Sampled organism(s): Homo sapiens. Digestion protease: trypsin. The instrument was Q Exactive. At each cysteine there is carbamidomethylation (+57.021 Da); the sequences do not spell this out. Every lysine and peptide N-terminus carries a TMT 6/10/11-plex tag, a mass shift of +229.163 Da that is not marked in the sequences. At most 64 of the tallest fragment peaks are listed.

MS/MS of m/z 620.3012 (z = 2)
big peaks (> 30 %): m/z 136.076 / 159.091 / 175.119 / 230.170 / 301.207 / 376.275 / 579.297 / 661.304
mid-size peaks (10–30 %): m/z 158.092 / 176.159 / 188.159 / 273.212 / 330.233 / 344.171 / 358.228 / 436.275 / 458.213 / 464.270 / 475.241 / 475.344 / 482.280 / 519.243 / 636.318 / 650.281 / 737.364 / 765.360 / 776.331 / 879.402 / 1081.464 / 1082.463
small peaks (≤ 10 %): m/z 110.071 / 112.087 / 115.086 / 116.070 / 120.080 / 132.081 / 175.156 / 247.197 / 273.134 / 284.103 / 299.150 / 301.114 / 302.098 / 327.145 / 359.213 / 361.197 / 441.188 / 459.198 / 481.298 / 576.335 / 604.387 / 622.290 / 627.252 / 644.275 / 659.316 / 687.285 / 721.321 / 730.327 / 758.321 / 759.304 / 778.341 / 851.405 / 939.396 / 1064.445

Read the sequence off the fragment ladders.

The precursor m/z of 620.3012 at charge 2+ translates to a neutral mass of 1238.588 Da.

y series from the C-terminal end, starting value H2O + H+ (19.018):
y1 175.119: +156.101 = R
y2 361.197: +186.078 = W
y3 475.241: +114.044 = N
y(n) 661.304: +186.063 = maybe W, or A + D, or E + G; order not shown
y(n) 776.331: +115.027 = a gap consistent with D
y(n) 939.396: +163.065 = Y
From: last y ion; to: whole peptide (MH+); difference: 300.20 = A with the terminal +229.16

b ladder (N-terminus first), start = proton (1.007):
b1 301.207: +300.200 = A with the terminal +229.16
b2 464.270: +163.063 = Y
b3 579.297: +115.027 = a gap consistent with D
b4 636.318: +57.021 = G
b5 765.360: +129.042 = E
b6 879.402: +114.042 = N
From the last b ion up to MH+ less water: 342.18 = maybe R + W; order not shown

That gives AY(115.027 Da)GENWR; these steps do not settle the rest.

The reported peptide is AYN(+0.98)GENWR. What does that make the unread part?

Gap 115.027 -> N(+0.98) (115.027)
Calculated mass 1238.588 Da; observed 1238.588 Da.

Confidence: firm, 99%
Fragment ions: 175.119 -> y1 +R, 361.197 -> y2 +W, 475.241 -> y3 +N, 661.304 -> y5 +GE, 776.331 -> y6 +N(+0.98), 939.396 -> y7 +Y, 301.207 -> b1 +A, 464.270 -> b2 +Y, 579.297 -> b3 +N(+0.98), 636.318 -> b4 +G, 765.360 -> b5 +E, 879.402 -> b6 +N, 158.092 -> y1-NH3, 344.171 -> y2-NH3, 458.213 -> y3-NH3, 644.275 -> y5-NH3, 758.321 -> y6-H2O, 759.304 -> y6-NH3, 273.212 -> a1, 436.275 -> a2, 737.364 -> a5, 851.405 -> a6, 301.114 -> internal GEN, 302.098 -> internal N(+0.98)GE, 112.087 -> imm. R-NH3, 136.076 -> imm. Y, 159.091 -> imm. W, 230.170 -> tag ion